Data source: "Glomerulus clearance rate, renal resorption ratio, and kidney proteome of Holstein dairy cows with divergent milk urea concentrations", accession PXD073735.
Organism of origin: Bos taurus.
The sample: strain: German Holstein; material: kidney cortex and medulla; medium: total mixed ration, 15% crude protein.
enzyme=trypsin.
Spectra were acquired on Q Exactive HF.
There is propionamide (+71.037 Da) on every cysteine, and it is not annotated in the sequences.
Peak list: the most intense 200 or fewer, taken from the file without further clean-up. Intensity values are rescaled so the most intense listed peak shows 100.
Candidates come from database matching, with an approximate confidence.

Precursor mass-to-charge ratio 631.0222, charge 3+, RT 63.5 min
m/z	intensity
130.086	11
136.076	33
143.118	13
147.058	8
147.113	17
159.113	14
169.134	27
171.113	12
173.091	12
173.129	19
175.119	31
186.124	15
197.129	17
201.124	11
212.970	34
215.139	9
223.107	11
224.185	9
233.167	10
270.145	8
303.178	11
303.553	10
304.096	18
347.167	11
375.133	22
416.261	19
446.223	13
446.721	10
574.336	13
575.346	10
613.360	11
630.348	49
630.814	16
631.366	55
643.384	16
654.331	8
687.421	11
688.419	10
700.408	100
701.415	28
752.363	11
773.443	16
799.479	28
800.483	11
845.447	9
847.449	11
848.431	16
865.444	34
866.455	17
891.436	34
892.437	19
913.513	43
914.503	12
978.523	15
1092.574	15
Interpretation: GLVSHNGSLINVGNLLQR [0.99]
Modified residues: none; Formula: C81H139N27O25; Theoretical neutral mass: 1890.0435 Da; Intensity explained: 44%; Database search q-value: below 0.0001; Observed mass: 1890.045 Da; Order not shown by the fragments: G1-L2, V3-S8, N14-L15
What each peak is: 143.118 (a2), 171.113 (b2), 173.129 (internal-SL-CO), 175.119 (y1), 201.124 (internal-SL), 303.178 (y2), 416.261 (y3), 643.384 (y5), 700.408 (y6), 701.415 (y6 isotope), 752.363 (b8), 799.479 (y7), 800.483 (y7 isotope), 847.449 (b9-H2O), 848.431 (b9-NH3), 865.444 (b9), 866.455 (b9 isotope), 913.513 (y8), 978.523 (b10), 1092.574 (b11)